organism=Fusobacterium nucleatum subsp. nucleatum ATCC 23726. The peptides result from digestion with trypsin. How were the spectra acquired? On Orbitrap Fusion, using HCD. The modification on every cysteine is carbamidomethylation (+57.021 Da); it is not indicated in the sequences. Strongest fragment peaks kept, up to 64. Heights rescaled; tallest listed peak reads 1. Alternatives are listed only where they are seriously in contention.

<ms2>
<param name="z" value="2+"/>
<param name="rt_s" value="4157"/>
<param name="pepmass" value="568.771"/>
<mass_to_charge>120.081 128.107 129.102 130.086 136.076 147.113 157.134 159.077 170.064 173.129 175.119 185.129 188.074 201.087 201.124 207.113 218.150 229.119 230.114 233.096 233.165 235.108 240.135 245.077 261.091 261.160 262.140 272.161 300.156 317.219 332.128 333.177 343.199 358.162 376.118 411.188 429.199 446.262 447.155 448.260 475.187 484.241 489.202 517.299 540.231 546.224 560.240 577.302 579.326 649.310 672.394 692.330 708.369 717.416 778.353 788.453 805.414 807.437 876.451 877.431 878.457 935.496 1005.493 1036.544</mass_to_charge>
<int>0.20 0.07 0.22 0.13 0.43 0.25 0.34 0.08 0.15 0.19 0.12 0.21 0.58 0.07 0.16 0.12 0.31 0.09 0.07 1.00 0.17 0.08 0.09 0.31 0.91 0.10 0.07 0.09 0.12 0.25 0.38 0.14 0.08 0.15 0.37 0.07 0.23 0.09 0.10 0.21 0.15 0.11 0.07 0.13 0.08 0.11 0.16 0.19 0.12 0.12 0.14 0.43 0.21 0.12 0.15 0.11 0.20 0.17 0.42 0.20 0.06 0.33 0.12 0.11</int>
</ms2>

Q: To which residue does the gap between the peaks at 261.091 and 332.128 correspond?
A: The spacing of 71.037 matches alanine (A), whose residue mass is 71.037.

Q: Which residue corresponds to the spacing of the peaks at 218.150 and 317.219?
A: Delta = 99.069; match: valine (V) (residue mass 99.068).

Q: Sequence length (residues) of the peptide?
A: Residue count: 10.

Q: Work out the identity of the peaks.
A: y1 at 147.113, y2 at 218.150, y3 at 317.219, y4 at 448.260, y5 at 577.302, y6 at 692.330, y7 at 805.414, y8 at 876.451, y9 at 1005.493, b2 at 261.091, b3 at 332.128, b5 at 560.240, y1-18 at 129.102, y1-17 at 130.086, y2-17 at 201.124, a2 at 233.096, AI-28 internal at 157.134, AI internal at 185.129, EA internal at 201.087, ID internal at 229.119, DE internal at 245.077, AID internal at 300.156, IDE internal at 358.162, DEM internal at 376.118, EAID internal at 429.199, DEMV internal at 475.187, IDEM internal at 489.202

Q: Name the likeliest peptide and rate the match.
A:
* MEAIDEMVAK (prob. 99%)

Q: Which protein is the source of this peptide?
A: Phosphoenolpyruvate-dependent sugar phosphotransferase system, EIIA 2 (fruA, D5RB98), residues 22 to 31.